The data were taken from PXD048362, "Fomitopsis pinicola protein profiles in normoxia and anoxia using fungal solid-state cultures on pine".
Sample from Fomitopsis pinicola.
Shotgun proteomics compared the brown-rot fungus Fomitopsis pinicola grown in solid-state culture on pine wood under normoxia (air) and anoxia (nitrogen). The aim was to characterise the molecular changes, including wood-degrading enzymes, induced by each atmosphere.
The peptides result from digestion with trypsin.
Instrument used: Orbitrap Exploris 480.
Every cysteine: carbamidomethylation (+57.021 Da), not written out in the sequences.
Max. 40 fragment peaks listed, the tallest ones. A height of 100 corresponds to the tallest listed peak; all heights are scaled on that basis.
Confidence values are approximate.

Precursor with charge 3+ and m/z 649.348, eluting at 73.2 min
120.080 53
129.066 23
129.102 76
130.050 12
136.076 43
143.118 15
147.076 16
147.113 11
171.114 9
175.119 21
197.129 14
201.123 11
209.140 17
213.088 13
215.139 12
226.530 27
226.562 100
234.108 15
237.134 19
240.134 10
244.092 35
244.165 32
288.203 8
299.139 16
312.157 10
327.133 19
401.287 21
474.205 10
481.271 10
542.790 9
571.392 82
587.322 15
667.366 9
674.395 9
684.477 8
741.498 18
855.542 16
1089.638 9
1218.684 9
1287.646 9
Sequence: GADLNEKESFNGLGIILR, 99%
Modifications: none | Formula: C85H140N24O28 | Monoisotopic mass: 1945.0269 Da | Share of listed intensity explained: 35% | Backbone bonds with an ion: 11 of 17 | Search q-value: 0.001 | Neutral mass: 1945.022 Da
Peak identities: [(120.080, "immonium F"), (129.066, "b2"), (175.119, "y1"), (244.092, "b3"), (288.203, "y2"), (401.287, "y3"), (571.392, "y5"), (684.477, "y6"), (741.498, "y7"), (855.542, "y8"), (1089.638, "y10"), (1218.684, "y11")]